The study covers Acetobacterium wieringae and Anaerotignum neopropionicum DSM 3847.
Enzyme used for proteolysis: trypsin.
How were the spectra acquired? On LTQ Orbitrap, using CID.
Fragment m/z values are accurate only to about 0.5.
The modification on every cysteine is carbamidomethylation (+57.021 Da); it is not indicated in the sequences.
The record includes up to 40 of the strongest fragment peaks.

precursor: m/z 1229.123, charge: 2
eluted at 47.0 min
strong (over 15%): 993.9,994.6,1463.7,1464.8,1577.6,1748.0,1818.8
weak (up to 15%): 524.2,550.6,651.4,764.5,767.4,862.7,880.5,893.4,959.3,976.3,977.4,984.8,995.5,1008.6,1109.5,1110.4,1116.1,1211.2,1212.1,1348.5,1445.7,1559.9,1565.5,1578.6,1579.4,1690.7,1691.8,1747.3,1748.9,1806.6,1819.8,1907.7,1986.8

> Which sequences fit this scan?
#1 LLDEPAAGLNPQETDELTDFIR (99%)

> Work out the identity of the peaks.
651.4 [y5], 764.5 [y6], 767.4 [b8], 862.7 [b9-H2O], 880.5 [b9], 893.4 [y7], 976.3 [b10-H2O], 977.4 [b10-NH3], 993.9 [y18++], 994.6 [b10], 995.5 [b10 iso1], 1008.6 [y8], 1109.5 [y9], 1110.4 [y9 iso1], 1116.1 [y20++], 1445.7 [y12-H2O], 1463.7 [y12], 1464.8 [y12 iso1], 1559.9 [y13-H2O], 1577.6 [y13], 1578.6 [y13 iso1], 1690.7 [y14], 1691.8 [y14 iso1], 1748.0 [y15], 1748.9 [y15 iso1], 1806.6 [b17], 1818.8 [y16], 1819.8 [y16 iso1], 1907.7 [b18], 1986.8 [y18]

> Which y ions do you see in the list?
y5, y6, y7, y8, y9, y12, y13, y14, y15, y16, y18 and y20.

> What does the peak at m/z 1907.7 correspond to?
mz=1907.7; ion=b18; description=the first 18 residues (LLDEPAAGLNPQETDELT), charge 1+

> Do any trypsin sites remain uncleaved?
The peptide contains none.

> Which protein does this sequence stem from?
Lipopolysaccharide export system ATP-binding protein LptB (lptB_1, A0A136WHL6, Anaerotignum neopropionicum), residues 198 to 219.